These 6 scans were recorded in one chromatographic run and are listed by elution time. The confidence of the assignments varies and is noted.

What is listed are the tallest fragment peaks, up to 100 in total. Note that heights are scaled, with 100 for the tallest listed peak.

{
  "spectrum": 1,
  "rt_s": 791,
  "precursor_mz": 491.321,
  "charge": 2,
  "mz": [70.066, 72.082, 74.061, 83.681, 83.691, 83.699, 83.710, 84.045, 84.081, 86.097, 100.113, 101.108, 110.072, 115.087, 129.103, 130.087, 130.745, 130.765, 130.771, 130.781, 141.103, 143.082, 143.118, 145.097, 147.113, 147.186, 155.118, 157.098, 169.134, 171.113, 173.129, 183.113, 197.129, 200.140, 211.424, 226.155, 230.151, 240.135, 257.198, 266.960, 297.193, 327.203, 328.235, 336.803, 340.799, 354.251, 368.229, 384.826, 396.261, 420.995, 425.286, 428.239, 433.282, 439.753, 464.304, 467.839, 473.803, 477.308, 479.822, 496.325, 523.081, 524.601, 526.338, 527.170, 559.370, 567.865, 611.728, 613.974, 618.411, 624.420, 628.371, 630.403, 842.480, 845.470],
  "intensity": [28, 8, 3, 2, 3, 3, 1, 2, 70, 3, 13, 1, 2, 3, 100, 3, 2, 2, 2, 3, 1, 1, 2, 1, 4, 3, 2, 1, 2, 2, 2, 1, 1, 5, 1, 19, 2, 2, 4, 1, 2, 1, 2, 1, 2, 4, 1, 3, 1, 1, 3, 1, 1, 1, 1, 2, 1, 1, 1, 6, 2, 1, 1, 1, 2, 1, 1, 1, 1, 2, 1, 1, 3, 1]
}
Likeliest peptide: no reliable match

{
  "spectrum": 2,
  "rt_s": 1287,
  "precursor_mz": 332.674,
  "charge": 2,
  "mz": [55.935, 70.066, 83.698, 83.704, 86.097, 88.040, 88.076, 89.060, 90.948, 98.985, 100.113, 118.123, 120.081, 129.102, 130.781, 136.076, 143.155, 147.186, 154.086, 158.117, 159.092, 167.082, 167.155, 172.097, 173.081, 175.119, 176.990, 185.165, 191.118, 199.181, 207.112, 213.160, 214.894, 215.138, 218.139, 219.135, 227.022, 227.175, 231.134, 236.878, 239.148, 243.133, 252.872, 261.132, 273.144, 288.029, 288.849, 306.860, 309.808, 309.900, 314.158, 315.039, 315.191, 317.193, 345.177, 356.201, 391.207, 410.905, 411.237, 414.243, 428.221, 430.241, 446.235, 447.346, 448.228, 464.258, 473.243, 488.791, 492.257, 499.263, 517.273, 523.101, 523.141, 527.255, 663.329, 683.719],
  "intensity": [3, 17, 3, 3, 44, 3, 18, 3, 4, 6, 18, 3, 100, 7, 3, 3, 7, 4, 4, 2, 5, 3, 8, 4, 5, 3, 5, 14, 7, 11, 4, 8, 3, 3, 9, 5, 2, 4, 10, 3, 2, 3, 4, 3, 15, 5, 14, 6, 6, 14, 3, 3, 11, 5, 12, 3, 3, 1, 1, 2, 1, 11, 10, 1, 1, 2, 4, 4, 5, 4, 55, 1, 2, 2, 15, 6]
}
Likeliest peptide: no peptide assigned

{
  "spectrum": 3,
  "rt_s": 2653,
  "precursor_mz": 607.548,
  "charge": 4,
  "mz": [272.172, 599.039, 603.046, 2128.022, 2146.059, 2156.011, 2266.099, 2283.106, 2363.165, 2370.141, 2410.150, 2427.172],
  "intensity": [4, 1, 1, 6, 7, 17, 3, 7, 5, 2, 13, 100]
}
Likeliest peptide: GSHSMRYFYTSVSRPGRGEPR
Certainty: 0.45
Also possible: GSHSM(+15.99)RYFFTSVSRPGRGEPR (prob. 0.10)
The evidence is split between these peptides.
Assignments (first sequence):
- y2, 272.172
- parent-H2O++++, 603.046
- a19, 2128.022
- y18, 2146.059
- b19, 2156.011
- y19-NH3, 2266.099
- y19, 2283.106
- y20, 2370.141
- parent, 2427.172

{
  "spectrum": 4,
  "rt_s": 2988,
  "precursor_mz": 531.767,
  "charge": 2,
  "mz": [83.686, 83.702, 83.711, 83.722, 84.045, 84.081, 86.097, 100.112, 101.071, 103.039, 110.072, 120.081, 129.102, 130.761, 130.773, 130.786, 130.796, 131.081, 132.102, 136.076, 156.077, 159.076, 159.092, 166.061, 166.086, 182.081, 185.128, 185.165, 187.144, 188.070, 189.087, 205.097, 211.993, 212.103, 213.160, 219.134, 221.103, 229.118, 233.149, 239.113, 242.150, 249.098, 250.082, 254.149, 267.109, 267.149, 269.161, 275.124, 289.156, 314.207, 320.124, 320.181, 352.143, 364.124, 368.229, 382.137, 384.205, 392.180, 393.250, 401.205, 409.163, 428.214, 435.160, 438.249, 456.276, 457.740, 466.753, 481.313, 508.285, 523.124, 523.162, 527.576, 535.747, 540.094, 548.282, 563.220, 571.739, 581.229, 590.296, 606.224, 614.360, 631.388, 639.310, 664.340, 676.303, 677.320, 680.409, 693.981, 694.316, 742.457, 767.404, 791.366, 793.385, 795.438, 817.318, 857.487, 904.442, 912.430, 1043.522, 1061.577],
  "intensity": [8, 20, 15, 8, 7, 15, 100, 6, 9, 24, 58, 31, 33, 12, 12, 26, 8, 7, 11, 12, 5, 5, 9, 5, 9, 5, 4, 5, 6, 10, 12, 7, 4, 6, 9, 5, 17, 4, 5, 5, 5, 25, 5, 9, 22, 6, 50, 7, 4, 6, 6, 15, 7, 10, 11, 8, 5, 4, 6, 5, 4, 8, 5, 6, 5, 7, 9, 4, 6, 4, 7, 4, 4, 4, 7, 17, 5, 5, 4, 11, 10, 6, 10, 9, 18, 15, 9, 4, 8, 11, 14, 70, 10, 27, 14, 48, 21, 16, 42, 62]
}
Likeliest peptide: GTINERPEF
Certainty: 0.85
Assignments:
- immonium E-H2O, 84.045
- immonium L/I, 86.097
- immonium F, 120.081
- a2, 131.081
- b2, 159.076
- y1, 166.086
- b3-H2O, 254.149
- y3, 392.180
- y4, 548.282
- y5, 677.320
- y6, 791.366
- y7, 904.442
Likely also present: EHDAQIVHI, 2+, precursor 531.27. Ions: y1 132.102, b2 267.109, y2 269.161, y3 368.229, b3 382.137, y4 481.313, b5 581.229, y6 680.409, b6 694.316, b7 793.385, y7 795.438

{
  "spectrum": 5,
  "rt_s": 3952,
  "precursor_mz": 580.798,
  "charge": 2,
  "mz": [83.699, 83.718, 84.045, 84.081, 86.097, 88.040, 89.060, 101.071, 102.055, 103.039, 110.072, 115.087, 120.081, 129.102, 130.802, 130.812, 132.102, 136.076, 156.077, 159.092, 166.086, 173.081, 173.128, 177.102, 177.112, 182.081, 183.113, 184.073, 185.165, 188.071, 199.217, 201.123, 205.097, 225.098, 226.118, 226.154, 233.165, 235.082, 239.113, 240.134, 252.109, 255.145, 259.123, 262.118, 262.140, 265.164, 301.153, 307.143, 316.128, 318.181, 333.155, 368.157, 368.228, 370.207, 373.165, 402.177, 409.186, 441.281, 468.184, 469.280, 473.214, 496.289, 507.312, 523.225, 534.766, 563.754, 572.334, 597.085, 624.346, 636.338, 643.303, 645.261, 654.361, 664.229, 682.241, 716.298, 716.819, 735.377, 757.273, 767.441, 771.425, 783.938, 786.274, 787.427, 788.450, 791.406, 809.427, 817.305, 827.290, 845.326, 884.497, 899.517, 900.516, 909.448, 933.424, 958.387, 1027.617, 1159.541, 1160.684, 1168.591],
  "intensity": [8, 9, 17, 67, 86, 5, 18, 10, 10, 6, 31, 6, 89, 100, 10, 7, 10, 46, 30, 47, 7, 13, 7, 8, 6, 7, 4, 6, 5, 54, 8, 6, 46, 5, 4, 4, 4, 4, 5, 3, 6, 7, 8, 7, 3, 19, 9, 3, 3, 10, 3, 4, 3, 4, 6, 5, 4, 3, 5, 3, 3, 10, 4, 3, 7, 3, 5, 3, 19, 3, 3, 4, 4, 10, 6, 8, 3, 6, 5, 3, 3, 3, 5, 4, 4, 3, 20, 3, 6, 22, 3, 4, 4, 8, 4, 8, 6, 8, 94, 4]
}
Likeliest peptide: FGFGQGAGALVH
Certainty: 0.98
Assignments:
- immonium Q-NH3, 84.045
- immonium L/I, 86.097
- immonium Q, 101.071
- immonium H, 110.072
- immonium F, 120.081
- y1, 156.077
- a2, 177.102
- b2, 205.097
- y2, 255.145
- internal GFG, 262.118
- internal FGQ, 333.155
- y3, 368.228
- b4, 409.186
- y5, 496.289
- y7, 624.346
- y8-NH3, 735.377
- y9, 809.427

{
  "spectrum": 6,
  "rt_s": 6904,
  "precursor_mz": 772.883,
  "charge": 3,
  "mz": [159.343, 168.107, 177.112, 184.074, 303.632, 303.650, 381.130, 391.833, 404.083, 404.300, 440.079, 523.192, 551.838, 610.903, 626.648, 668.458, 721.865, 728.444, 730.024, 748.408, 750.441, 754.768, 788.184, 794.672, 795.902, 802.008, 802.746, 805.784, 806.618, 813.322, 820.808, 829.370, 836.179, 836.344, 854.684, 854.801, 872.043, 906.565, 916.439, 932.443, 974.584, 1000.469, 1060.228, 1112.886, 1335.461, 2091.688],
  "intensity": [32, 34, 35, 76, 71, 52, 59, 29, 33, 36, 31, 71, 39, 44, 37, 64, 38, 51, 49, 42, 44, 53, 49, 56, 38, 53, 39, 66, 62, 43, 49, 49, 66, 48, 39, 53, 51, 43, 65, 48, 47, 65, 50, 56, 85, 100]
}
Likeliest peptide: unassigned

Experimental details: Material from Homo sapiens was analysed. The sample: material: lung tumor tissue; clinical group: non-small cell lung carcinoma; extract: MHC class I immunoprecipitation (W6/32), eluted peptides. Enzyme: none (no digestion step). The measurements were made on orbitrap.